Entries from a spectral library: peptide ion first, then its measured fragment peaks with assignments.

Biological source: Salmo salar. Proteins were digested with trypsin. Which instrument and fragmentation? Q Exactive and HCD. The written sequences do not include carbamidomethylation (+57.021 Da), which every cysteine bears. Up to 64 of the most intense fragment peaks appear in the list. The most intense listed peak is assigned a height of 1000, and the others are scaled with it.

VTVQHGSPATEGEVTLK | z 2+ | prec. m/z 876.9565
1188.609 : 1000 <y12>
1044.557 : 976 <y10>
147.113 : 886 <y1>
361.243 : 825 <y3>
201.123 : 774 <b2>
110.071 : 755 <immonium H>
663.337 : 686 <y13++>
129.102 : 685 <y1-H2O>
282.180 : 670 <b3-H2O>
709.361 : 585 <b7>
260.196 : 580 <y2>
1325.670 : 564 <y13>
130.086 : 506 <y1-NH3>
565.309 : 432 <b5>
183.112 : 425 <b2-H2O>
460.312 : 420 <y4>
173.128 : 408 <a2>
537.311 : 381 <a5>
228.133 : 369 <int VQ>
1131.590 : 365 <y11>
195.087 : 365 <int HG>
868.456 : 355 <prec-H2O++ iso1>
718.852 : 328 <y14-NH3++>
646.376 : 326 <y6>
317.219 : 324
718.361 : 321 <y14-H2O++>
1293.611 : 314 <b13>
867.954 : 302 <prec-H2O++>
282.119 : 273 <int HGS>
691.354 : 238 <b7-H2O>
709.850 : 232
164.118 : 226
249.097 : 221
622.326 : 218 <b6>
329.181 : 216 <int TVQ>
101.071 : 175 <immonium Q>
1294.596 : 171
248.114 : 162
428.250 : 160 <b4>
187.144 : 160
520.288 : 144
1107.534 : 142 <b11>
585.249 : 141 <int PATEGE>
102.055 : 138 <immonium E>
393.151 : 136
221.103 : 135
776.897 : 135 <y15++>
775.415 : 130 <y7>
547.296 : 125 <b5-H2O>
960.482 : 125 <b10-H2O>
1132.578 : 123
187.071 : 122 <int EG>
759.384 : 118
521.312 : 118
323.146 : 115 <int QHG>
266.123 : 114 <int QH>
638.299 : 114 <b13-H2O++>
604.322 : 113 <b6-H2O>
1164.545 : 110
554.271 : 108 <b11++>
859.443 : 108 <b9-H2O>
633.303 : 103
306.119 : 102
242.185 : 100 <y2-H2O>
Confidence: very strong, 99%

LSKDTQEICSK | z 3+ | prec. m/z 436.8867
129.102 : 1000 <y1-H2O>
394.175 : 352 <y3>
512.293 : 329
113.071 : 329
297.065 : 303
683.364 : 252
216.134 : 243 <y2-H2O>
147.113 : 240 <y1>
682.365 : 239
175.119 : 232
377.125 : 228
173.128 : 226 <a2>
161.074 : 189
507.259 : 169 <y4>
278.157 : 168
173.092 : 161
234.145 : 159 <y2>
612.325 : 154
636.302 : 151 <y5>
980.438 : 150 <y8>
143.118 : 149
598.284 : 149 <y10++>
189.070 : 146
120.081 : 143
484.299 : 138
201.123 : 127 <b2>
277.656 : 122
130.087 : 122 <y1-NH3>
279.054 : 122
343.161 : 119
395.136 : 108
226.118 : 102
198.123 : 99
133.043 : 96 <immonium C(cam)>
611.325 : 94
102.056 : 90 <immonium E>
449.214 : 89
317.217 : 89
331.161 : 86 <int SKD>
191.102 : 86
555.296 : 85
272.125 : 84
110.071 : 81
185.165 : 79
136.076 : 78
554.306 : 75
427.726 : 72
338.182 : 71
199.108 : 70
171.113 : 68
747.327 : 67 <y6-NH3>
865.403 : 66 <y7>
339.074 : 63
249.158 : 61
369.206 : 61
361.169 : 60
158.092 : 59
244.129 : 58
963.404 : 57 <y8-NH3>
239.113 : 56
101.071 : 55 <immonium Q>
589.277 : 55 <y10-H2O++>
171.076 : 54
181.097 : 54
Confidence: very strong, 99%

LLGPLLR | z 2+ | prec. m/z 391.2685
149.024 : 1000
555.362 : 544 <y5>
199.181 : 388 <a2>
167.034 : 148
668.446 : 120 <y6>
175.119 : 108 <y1>
227.176 : 75 <b2>
249.674 : 70 <y4++>
498.340 : 60 <y4>
538.337 : 40 <y5-NH3>
155.082 : 39 <int GP>
401.289 : 39 <y3>
279.159 : 37
268.166 : 35 <int LGP>
120.081 : 34
156.077 : 32
185.165 : 27
127.087 : 26 <int GP-CO>
136.076 : 25
271.105 : 23
339.719 : 23
288.204 : 21 <y2>
183.149 : 19
271.178 : 17 <y2-NH3>
110.072 : 16
158.093 : 15 <y1-NH3>
381.250 : 14 <b4>
278.185 : 13 <y5++>
240.171 : 12
284.197 : 12 <b3>
570.268 : 12
353.257 : 11 <a4>
Confidence: very strong, 98%